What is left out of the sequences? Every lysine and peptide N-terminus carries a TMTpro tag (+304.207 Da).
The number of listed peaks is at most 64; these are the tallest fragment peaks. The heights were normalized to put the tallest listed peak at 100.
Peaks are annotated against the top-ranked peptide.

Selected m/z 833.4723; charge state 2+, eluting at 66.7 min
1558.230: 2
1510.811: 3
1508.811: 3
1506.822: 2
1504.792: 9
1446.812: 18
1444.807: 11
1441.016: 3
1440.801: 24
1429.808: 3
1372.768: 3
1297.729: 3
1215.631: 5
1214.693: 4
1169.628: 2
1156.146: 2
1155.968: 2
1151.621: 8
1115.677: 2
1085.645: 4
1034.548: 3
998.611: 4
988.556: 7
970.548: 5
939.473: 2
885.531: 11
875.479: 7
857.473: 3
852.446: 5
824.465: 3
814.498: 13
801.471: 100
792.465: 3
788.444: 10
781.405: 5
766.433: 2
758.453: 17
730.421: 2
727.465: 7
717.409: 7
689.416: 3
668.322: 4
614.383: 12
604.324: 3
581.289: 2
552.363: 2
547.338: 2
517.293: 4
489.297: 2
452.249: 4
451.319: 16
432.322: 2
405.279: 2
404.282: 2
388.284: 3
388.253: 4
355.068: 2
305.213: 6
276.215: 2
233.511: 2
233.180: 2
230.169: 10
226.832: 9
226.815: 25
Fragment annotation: 451.319 (y1 +K) | 614.383 (y2 +Y) | 727.465 (y3 +L) | 814.498 (y4 +S) | 885.531 (y5 +A) | 998.611 (y6 +L) | 1085.645 (y7 +S) | 1214.693 (y8 +E) | 452.249 (b1 +M[Oxidation]) | 581.289 (b2 +E) | 668.322 (b3 +S) | 781.405 (b4 +L) | 852.446 (b5 +A) | 939.473 (b6 +S) | 1215.631 (b8 +LY) | 517.293 (b2-CH4SO) | 604.324 (b3-CH4SO) | 717.409 (b4-CH4SO) | 788.444 (b5-CH4SO) | 875.479 (b6-CH4SO) | 988.556 (b7-CH4SO) | 1034.548 (b7-H2O) | 1151.621 (b8-CH4SO) | 801.471 (precursor-CH4SO^2) | 824.465 (precursor-H2O^2) | 305.213 (tag ion)
Peptide matches:
1. M[Oxidation]ESLASLYK (confident)
Formula: C62[13C]14H126N12[15N]4O22S | Precursor error: -0.2 ppm | Cleavages seen: 8 of 8 | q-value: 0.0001 | Observed mass: 1664.930 Da

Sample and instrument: The digestion used trypsin. Recorded on Orbitrap Fusion Lumos.